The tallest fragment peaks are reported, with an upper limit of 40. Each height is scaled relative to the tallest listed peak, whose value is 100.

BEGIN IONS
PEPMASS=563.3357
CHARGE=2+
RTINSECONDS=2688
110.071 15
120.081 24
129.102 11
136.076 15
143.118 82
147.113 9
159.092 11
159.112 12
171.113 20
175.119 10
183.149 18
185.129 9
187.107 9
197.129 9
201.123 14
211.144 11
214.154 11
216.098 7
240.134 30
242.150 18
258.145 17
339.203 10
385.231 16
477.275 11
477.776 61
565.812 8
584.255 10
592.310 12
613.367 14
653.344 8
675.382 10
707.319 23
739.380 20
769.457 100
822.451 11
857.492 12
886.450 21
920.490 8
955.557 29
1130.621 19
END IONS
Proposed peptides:
1. AVSVPLALAER: 0.90
Modified residues: none
Mass error: +1.3 ppm
Backbone bonds with an ion: 4 of 10
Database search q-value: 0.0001
Neutral mass: 1124.657 Da
Peaks accounted for: y7 (769.457), a2 (143.118), b3-H2O (240.134), y9 (955.557), b2 (171.113), internal PL-CO (183.149), b3 (258.145), y7 2+ (385.231), internal VS-CO (159.112), internal PL (211.144), b4-H2O (339.203), y1 (175.119), internal VP (197.129), internal LA (185.129), internal VS (187.107)
Likely co-fragmented peptide: AAVFFGGLAM(ox)K/2 at m/z 564.30, with y1 (147.113), b3 (242.150), y6 (592.310), y7 (739.380), y8 (886.450)

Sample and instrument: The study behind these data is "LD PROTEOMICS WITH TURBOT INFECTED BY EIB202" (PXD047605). Organism: Scophthalmus maximus. The enzyme used for digestion was trypsin. Data were collected with HCD fragmentation on Q Exactive HF.